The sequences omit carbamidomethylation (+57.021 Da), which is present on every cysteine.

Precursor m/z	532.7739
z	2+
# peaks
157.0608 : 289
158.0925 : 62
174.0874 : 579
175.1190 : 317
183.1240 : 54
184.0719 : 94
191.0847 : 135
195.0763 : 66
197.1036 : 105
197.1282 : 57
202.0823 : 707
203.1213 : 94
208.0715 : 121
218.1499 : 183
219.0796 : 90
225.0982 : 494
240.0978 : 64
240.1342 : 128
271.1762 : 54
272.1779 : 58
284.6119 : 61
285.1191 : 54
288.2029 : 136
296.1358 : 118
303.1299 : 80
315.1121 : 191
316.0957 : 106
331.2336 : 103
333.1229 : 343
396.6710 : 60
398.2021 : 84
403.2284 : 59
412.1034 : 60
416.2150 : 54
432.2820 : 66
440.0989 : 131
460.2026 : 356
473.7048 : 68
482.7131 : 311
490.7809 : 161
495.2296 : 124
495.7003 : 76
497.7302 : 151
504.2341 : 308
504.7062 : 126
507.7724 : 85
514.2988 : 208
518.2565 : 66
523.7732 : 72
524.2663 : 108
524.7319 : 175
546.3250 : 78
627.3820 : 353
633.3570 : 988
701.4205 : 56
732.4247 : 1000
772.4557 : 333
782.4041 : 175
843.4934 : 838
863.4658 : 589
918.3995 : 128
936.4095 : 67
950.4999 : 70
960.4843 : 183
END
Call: NSMVSNTLAK (0.99)
Mods: none; Calculated monoisotopic mass: 1063.5332 Da; Share of listed intensity explained: 45%; Bond coverage: 8 of 9; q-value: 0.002; From protein: Nibrin (NBN, O60934); Organism: Homo sapiens; Precursor neutral mass: 1063.533 Da; Residues the ladder does not order: A9-K10
Assignments:
y2+ +AK 218.1499
y3+ +L 331.2336
y4+ +T 432.2820
y5+ +N 546.3250
y6+ +S 633.3570
y7+ +V 732.4247
y8+ +M 863.4658
y9+ +S 950.4999
b2+ +NS 202.0823
b3+ +M 333.1229
b2-H2O+ 184.0719
b3-H2O+ 315.1121
b3-NH3+ 316.0957
a2+ 174.0874
parent-H2O++ 523.7732
parent-NH3++ 524.2663
SM-CO internal 191.0847
SM internal 219.0796
SNT-H2O internal 285.1191
SNT internal 303.1299
SNTL internal 416.2150

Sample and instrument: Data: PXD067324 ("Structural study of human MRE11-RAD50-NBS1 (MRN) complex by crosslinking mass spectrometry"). The sample originates from Homo sapiens. Sample conditions: material: purified recombinant MRN complex with ATM and DNA; strain: Expi293F (expression host); treatment: BS3 crosslinking with 80 bp dsDNA, ATP and ATM; extract: in-gel trypsin digest. The enzyme used for digestion was trypsin. Spectra from Orbitrap Exploris 480. Multiply charged fragments may be listed at their singly charged m/z, since the data were charge-deconvoluted.